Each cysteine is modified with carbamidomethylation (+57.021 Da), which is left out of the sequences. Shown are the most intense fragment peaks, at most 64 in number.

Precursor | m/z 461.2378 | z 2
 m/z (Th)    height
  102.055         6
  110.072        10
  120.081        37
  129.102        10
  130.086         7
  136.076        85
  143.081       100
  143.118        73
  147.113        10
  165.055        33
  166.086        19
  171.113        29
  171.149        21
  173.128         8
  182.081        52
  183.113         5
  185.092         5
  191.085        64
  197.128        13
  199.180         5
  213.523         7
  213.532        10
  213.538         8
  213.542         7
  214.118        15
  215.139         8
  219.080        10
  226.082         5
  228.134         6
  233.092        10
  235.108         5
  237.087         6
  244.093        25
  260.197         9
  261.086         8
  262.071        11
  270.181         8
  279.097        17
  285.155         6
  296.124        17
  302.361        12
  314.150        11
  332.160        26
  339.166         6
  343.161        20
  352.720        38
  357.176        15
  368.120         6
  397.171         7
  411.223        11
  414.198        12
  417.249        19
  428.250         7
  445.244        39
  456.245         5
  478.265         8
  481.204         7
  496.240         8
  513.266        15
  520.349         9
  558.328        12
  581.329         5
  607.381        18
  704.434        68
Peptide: GLVNEINY
Certainty: 98%
Other contenders: none in contention
Mods: none; Chemical formula: C41H64N10O14; Monoisotopic mass: 920.4603 Da; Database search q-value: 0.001; Species: Legionella pneumophila; Measured neutral mass: 920.461 Da; Order taken from the database: G1-L2, N4-E5
Matched peaks:
| m/z | ion |
|---|---|
| 102.055 | imm(E) |
| 136.076 | imm(Y) |
| 143.118 | a2 |
| 171.113 | b2 |
| 182.081 | y1 |
| 270.181 | b3 |
| 279.097 | y2-NH3 |
| 296.124 | y2 |
| 339.166 | internal-NEI-H2O |
| 343.161 | internal-VNE |
| 357.176 | internal-NEI |
| 456.245 | internal-LVNE |
| 496.240 | b5-NH3 |
| 513.266 | b5 |

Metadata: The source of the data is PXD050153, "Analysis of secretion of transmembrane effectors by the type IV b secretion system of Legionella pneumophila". The sample is from Legionella pneumophila. Digestion enzyme: trypsin. Fragmentation by HCD; spectra measured on Q Exactive.